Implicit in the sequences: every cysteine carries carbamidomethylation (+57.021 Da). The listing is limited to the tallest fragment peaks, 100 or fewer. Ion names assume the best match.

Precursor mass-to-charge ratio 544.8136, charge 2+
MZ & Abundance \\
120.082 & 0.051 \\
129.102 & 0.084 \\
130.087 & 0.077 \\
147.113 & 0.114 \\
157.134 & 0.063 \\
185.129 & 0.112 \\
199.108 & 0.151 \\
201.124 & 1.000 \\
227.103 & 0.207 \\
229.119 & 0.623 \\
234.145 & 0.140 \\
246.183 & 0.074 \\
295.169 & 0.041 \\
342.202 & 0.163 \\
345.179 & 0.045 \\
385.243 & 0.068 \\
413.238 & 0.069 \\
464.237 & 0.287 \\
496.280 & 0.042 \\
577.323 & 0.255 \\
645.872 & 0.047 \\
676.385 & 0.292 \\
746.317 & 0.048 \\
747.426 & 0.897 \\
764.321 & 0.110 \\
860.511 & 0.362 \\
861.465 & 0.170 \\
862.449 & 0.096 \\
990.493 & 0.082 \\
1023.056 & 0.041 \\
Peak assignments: y1 147.113, y2 234.145, y4 464.237, y5 577.323, y6 676.385, y7 747.426, y8 860.511, b2 229.119, b3 342.202, b4 413.238, y1-H2O 129.102, y1-NH3 130.087, y3-H2O 345.179, a2 201.124, a4 385.243, internal-IA-CO 157.134, internal-IA 185.129
Peptide: DLIAVLTESK
Reliability: 99%
Precursor mass error: +0.1 ppm; Intensity explained: 80%; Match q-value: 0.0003; Source protein: RNA helicase (RvY_09202, A0A1D1V8K0); Residues: 515-524; Observed mass: 1087.613 Da

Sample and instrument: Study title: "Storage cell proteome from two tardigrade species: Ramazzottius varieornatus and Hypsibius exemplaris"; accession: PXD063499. The study's record names Ramazzottius varieornatus and Hypsibius exemplaris. Storage cells from 100 starved adults per replicate isolated in HBSS, filtered (35 µm), processed with iST kit (lysis, trypsin digestion); nanoLC C18 120 min gradient, Orbitrap Exploris 480 with FAIMS (CV -45/-60), DDA HCD. Experimental condition: material: storage cells; treatment: starved 48 h. Protease: trypsin. MS instrument: Orbitrap Exploris 480 | fragmentation: HCD.